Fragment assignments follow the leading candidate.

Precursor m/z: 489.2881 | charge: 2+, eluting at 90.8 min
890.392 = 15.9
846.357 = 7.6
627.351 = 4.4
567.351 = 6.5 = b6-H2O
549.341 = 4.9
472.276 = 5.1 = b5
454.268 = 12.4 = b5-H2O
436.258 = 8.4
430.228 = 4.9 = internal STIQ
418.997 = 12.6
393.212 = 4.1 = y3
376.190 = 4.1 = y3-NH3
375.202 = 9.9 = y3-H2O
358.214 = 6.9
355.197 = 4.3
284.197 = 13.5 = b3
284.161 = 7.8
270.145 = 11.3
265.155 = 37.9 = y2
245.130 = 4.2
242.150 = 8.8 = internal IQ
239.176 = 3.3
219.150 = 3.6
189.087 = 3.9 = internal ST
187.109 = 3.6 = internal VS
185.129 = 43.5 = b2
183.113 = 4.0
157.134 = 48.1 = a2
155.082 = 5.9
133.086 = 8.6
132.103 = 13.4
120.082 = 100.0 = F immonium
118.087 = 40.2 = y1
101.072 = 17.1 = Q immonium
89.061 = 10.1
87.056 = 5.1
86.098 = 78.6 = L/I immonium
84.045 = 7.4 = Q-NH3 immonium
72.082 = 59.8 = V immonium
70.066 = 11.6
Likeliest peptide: ALVSTIQFV, confident
Mods: none
Calculated mass: 976.5593 Da
Protein: 2-(3-amino-3-carboxypropyl)histidine synthase subunit 1 (DPH1, Q9BZG8)
Residues: 174-182
Protein's organism: Homo sapiens
Neutral mass: 976.562 Da
Order not shown by the fragments: A1-L2, S4-T5

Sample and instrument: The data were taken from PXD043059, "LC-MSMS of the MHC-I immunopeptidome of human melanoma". The origin of the sample is Homo sapiens. Sample conditions: extract: MHC class I immunoprecipitated peptides. Proteolytic digestion was not part of the sample preparation. The instrument in this experiment was orbitrap.